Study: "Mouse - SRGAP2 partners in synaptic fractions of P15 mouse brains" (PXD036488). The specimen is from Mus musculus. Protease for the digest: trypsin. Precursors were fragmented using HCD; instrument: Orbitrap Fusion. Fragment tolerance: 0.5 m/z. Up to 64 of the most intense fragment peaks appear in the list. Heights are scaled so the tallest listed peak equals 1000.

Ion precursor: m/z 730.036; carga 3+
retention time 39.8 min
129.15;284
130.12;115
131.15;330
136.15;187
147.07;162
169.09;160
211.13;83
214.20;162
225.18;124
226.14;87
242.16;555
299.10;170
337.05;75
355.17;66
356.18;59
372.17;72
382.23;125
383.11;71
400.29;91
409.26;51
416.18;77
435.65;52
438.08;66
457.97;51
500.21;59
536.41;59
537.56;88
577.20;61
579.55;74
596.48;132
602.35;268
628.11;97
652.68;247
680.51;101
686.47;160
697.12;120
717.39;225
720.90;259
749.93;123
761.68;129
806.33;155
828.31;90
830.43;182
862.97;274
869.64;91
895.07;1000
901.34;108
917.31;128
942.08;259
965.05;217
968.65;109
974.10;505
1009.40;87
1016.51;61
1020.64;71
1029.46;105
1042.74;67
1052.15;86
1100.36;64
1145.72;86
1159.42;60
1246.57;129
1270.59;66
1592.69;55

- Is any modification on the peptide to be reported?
  Yes: oxidation on M9.

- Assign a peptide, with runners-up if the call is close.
    LQGTPVAQM[Oxidation]TEDAIDGERLK - 0.99

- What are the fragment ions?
  147.07 = y(1)+ +K | 602.35 = y(5)+ | 717.39 = y(6)+ +D | 830.43 = y(7)+ +I | 901.34 = y(8)+ +A | 1016.51 = y(9)+ +D | 1246.57 = y(11)+ +TE | 697.12 = y(12)++ +M[Oxidation] | 761.68 = y(13)++ +Q | 1592.69 = y(14)+ +A | 895.07 = y(16)++ +PV | 974.10 = y(18)++ +GT | 242.16 = b(2)+ +LQ | 299.10 = b(3)+ +G | 400.29 = b(4)+ +T | 129.15 = y(1)-H2O+ | 225.18 = b(2)-NH3+ | 382.23 = b(4)-H2O+ | 1270.59 = b(12)-NH3+ | 214.20 = a(2)+ | 372.17 = a(4)+ | 965.05 = b(18)++ or y(18)-H2O++ | 1029.46 = y(19)-NH3++ or y(19)-H2O++